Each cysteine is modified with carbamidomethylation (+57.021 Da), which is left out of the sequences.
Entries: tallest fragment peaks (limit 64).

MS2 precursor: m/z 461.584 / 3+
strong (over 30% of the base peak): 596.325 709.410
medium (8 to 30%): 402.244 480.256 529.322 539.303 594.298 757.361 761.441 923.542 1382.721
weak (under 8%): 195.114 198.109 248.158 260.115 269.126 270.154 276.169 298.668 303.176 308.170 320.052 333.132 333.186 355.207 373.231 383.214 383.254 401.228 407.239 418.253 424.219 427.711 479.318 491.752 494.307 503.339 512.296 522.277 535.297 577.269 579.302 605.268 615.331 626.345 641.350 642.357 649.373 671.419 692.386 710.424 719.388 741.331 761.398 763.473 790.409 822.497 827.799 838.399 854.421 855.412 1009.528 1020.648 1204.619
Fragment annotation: 333.186: y3; 373.231: a3; 383.214: b3-18; 401.228: b3; 427.711: y7^2+; 480.256: y4; 512.296: b4-17; 529.322: b4; 577.269: y5-17; 594.298: y5; 757.361: y6; 854.421: y7; 1382.721: precursor
Best hit: RPFKPYNFSAR, 99%
Modifications: none
Formula: C65H95N19O15
Explained intensity: 24%
Measured neutral mass: 1381.730 Da
Peptide ends: one end was not made by the enzyme

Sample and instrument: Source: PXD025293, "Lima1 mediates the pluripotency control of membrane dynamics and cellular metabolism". The sample material stems from Mus musculus. The sample: treatment: proximity-dependent biotinylation of Lima1 interactors; extract: anti-biotin antibody enrichment of biotinylated peptides. Protein cleavage by trypsin. Acquisition was done on timsTOF Pro. The peak lists were processed by MaxQuant, which moves fragments of known charge to their 1+ m/z.